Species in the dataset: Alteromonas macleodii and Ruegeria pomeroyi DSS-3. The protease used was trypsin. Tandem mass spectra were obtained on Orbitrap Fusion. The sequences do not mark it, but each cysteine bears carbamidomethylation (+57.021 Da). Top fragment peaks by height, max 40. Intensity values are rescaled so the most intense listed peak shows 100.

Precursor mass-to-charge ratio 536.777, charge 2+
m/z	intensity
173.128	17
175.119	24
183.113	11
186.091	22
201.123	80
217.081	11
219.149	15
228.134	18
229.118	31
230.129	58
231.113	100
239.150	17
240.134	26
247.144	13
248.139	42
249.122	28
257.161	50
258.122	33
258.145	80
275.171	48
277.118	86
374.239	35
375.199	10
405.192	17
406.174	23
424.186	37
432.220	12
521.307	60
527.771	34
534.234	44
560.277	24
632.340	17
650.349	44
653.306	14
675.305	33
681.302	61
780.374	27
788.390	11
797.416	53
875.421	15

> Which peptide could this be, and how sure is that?
QFFEFVQK
ID confidence: almost certain

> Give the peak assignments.
275.171: y(2); 374.239: y(3); 521.307: y(4); 650.349: y(5); 797.416: y(6); 257.161: y(2)-H2O; 258.145: y(2)-NH3; 632.340: y(5)-H2O; 258.122: b(2)-H2O; 405.192: b(3)-H2O; 406.174: b(3)-NH3; 534.234: b(4)-H2O; 681.302: b(5)-H2O; 780.374: b(6)-H2O; 248.139: a(2); 527.771: prec-H2O++; 219.149: int. FV-CO; 228.134: int. VQ; 247.144: int. FV; 249.122: int. FE-CO; 277.118: int. FE; 375.199: int. FVQ; 424.186: int. FFE
Probable second peptide in the scan: DLLSETASLDQQER (3+, m/z 535.60): 175.119: y(1); 229.118: b(2); 432.220: y(3); 560.277: y(4); 675.305: y(5); 788.390: y(6); 875.421: y(7)